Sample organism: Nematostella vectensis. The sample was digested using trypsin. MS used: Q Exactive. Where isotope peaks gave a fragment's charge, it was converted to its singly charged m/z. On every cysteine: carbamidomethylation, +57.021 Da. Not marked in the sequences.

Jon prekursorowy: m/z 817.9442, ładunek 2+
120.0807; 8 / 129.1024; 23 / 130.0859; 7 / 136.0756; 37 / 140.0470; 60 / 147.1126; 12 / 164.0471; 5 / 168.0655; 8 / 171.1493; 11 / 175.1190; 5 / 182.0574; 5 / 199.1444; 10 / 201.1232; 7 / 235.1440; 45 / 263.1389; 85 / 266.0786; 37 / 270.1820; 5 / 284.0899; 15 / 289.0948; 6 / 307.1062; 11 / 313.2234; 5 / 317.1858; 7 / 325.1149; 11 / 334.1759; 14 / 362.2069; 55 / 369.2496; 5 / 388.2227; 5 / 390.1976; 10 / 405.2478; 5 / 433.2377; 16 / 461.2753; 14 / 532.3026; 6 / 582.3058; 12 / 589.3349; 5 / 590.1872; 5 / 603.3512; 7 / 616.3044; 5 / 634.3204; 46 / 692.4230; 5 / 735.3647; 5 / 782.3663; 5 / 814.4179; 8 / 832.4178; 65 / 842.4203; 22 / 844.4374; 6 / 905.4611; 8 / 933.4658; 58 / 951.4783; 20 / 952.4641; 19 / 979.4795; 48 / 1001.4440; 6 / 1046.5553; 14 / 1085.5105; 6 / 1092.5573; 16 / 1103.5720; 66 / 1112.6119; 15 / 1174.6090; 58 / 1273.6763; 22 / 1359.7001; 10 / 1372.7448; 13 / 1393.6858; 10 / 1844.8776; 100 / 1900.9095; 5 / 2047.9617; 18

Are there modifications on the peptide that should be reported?
No.

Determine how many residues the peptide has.
It has 16 residues.

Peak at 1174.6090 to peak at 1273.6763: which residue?
A gap of 99.0673 fits valine (V), residue mass 99.0684.

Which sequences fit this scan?
YVVVAGITPTPFGEGK
Reliability: 99%
Other candidates: nothing close

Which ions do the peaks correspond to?
147.1126 y1; 390.1976 y4; 634.3204 y6; 735.3647 y7; 832.4178 y8; 933.4658 y9; 1046.5553 y10; 1103.5720 y11; 1174.6090 y12; 1273.6763 y13; 1372.7448 y14; 263.1389 b2; 362.2069 b3; 461.2753 b4; 589.3349 b6; 129.1024 y1-H2O; 130.0859 y1-NH3; 616.3044 y6-H2O; 235.1440 a2; 171.1493 internal VV-CO; 199.1444 internal VV; 270.1820 internal VVA; 369.2496 internal VVVA; 120.0807 immonium F; 136.0756 immonium Y

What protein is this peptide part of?
C-1-tetrahydrofolate synthase, cytoplasmic (NEMVEDRAFT_v1g158170, A7RG51), residues 372 to 387.

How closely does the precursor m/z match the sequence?
From the calculated m/z, 817.9431, an error of +1.4 ppm follows.

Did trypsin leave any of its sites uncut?
Zero missed sites.

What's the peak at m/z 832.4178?
m/z 832.4178, ion y8, the last 8 residues (PTPFGEGK), charge 1+.